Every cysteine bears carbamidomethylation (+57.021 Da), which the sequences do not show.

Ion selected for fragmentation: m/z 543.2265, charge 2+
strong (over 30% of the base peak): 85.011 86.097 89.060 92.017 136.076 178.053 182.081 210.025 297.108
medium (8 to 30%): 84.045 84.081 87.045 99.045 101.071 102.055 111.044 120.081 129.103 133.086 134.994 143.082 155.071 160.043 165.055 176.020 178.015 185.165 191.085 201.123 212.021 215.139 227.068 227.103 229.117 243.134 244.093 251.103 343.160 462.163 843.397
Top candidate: SMQDVVEDY - 70%
Neutral mass: 1084.438 Da
Ions assigned: 182.081 y1+, 297.108 y2+, 462.163 b4+, 191.085 a2+, 84.045 Imm-E-H2O, 101.071 Imm-Q, 102.055 Imm-E, 136.076 Imm-Y

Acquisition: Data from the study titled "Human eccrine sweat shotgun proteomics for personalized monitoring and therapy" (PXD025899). The sample was taken from Homo sapiens. The sample: material: eccrine sweat; clinical group: healthy. The proteins underwent trypsin digestion. Spectra from Q Exactive Plus. Fragments with a clear isotope pattern were recalculated as singly charged ions.